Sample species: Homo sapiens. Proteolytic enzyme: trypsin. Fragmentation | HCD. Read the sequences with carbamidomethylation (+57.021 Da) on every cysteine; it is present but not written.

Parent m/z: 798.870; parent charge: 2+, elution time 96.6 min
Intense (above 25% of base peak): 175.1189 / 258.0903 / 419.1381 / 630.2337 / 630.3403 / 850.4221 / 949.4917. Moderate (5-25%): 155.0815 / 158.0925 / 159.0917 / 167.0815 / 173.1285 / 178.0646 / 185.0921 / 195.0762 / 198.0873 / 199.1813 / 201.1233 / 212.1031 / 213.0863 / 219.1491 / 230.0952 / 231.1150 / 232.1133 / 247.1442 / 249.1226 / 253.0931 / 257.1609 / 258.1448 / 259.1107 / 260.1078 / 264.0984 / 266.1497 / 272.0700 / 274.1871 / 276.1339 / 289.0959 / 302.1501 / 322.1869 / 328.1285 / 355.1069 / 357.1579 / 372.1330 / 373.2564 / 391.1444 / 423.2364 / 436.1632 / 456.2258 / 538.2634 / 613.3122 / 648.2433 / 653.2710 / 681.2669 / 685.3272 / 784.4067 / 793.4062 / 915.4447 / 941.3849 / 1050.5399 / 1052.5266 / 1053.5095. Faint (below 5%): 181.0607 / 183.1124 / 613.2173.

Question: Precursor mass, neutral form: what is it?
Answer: Take the m/z, subtract 1.00728, multiply what remains by 2, and you get 1595.725 Da.

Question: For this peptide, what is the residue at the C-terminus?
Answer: Arginine, written R.

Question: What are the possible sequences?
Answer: [Gln->pyro-Glu]-QFCQTVGYPCVVR - very strong, 99%

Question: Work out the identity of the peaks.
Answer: 158.0925 -> y1-NH3 | 173.1285 -> int. TV-CO | 175.1189 -> y1 | 183.1124 -> int. TV-H2O | 201.1233 -> int. TV | 230.0952 -> int. PC-CO | 231.1150 -> a2 | 232.1133 -> int. CV-CO | 257.1609 -> y2-NH3 | 258.0903 -> int. PC | 258.1448 -> int. TVG | 259.1107 -> b2 | 260.1078 -> int. CV | 274.1871 -> y2 | 289.0959 -> int. CQ | 357.1579 -> int. PCV | 373.2564 -> y3 | 391.1444 -> a3 | 419.1381 -> b3 | 436.1632 -> int. FCQ | 456.2258 -> int. PCVV | 613.3122 -> y5-NH3 | 630.2337 -> b5-H2O | 630.3403 -> y5 | 648.2433 -> b5 | 793.4062 -> y6 | 850.4221 -> y7 | 949.4917 -> y8 | 1050.5399 -> y9

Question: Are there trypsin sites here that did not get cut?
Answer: Zero missed sites.

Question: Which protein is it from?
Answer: Multifunctional protein CAD (CAD, P27708), residues 1076 to 1088.